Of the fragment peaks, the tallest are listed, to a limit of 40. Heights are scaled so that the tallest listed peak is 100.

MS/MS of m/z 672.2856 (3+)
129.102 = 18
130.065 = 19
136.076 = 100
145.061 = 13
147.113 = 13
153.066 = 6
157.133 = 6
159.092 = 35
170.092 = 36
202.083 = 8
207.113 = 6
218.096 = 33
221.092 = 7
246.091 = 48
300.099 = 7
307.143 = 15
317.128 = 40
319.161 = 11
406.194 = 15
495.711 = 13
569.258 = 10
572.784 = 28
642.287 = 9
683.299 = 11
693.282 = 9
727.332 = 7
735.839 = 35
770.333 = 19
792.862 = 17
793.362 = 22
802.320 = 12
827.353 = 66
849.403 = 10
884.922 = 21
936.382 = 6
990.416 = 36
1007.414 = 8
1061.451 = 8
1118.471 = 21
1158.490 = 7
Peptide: SGGSYGTTWGAYGSNYSGDK (0.99)
Chemical formula: C87H119N23O33
Error: +0.4 ppm
Bond coverage: 12 of 19
Protein match: Trinucleotide repeat-containing gene 6A protein (TNRC6A, Q8NDV7)
Taxon: Homo sapiens
Residues whose order the peaks leave open: S1-G2, S4-W9, G18-D19
Fragment annotation: y1 +K = 147.113; y3 +GD = 319.161; y4 +S = 406.194; y5 +Y = 569.258; y6 +N = 683.299; y7 +S = 770.333; y8 +G = 827.353; y9 +Y = 990.416; y9²⁺ = 495.711; y10 +A = 1061.451; y11 +G = 1118.471; b2 +SG = 145.061; b3 +G = 202.083; y1-H2O = 129.102; b8-H2O = 693.282; b10-H2O = 936.382; b11-H2O = 1007.414; YG internal = 221.092; immonium Y = 136.076; immonium W = 159.092

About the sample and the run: Sample organism: Homo sapiens. Recorded for this sample: strain: HEK293T; medium: DMEM with 10% fetal calf serum and 2 mM glutamine; method: Q Exactive, HCD, label-free. Protein digestion was performed with trypsin. Which fragmentation method? HCD.